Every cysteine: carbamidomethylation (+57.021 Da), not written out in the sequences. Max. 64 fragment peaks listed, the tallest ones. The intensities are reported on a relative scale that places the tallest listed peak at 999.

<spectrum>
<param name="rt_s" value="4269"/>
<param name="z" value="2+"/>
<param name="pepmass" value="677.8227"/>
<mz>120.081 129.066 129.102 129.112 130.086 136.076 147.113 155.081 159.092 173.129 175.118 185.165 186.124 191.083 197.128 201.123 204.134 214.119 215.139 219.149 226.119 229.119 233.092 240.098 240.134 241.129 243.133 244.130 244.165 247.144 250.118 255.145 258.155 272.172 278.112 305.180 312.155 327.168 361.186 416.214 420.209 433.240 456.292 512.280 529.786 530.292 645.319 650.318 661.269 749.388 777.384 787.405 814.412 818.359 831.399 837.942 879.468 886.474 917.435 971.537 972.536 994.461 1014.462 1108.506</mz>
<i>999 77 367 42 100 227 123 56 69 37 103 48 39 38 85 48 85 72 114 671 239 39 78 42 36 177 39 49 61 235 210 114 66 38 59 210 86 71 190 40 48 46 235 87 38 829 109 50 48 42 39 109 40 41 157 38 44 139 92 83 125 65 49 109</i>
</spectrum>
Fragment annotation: y1 +K = 147.113; y2 +G = 204.134; y3 +T = 305.180; y4 +Q = 433.240; y5 +P = 530.292; y6 +D = 645.319; y7 +W = 831.399; y8 +Y = 994.461; y9 +N = 1108.506; b2 +FV = 247.144; b3 +N = 361.186; y1-18 = 129.102; y1-17 = 130.086; y2-18 = 186.124; y4-17 = 416.214; y5-18 = 512.280; a2 = 219.149; internal VN = 214.119; internal PQ = 226.119; internal NY-28 = 250.118; internal NY = 278.112; internal PQT = 327.168; imm. F = 120.081; imm. Y = 136.076; imm. W = 159.092
Best match: FVNYWDPQTGK (0.99)
Modifications: none
Molecular formula: C64H87N15O18
Calculated monoisotopic mass: 1353.6354 Da
Mass error: -3.3 ppm
Measured neutral mass: 1353.631 Da
Order not fixed by the main ion series: F1-V2

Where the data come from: Peptides were produced with trypsin as the protease. Acquisition details: instrument Q Exactive, fragmentation HCD.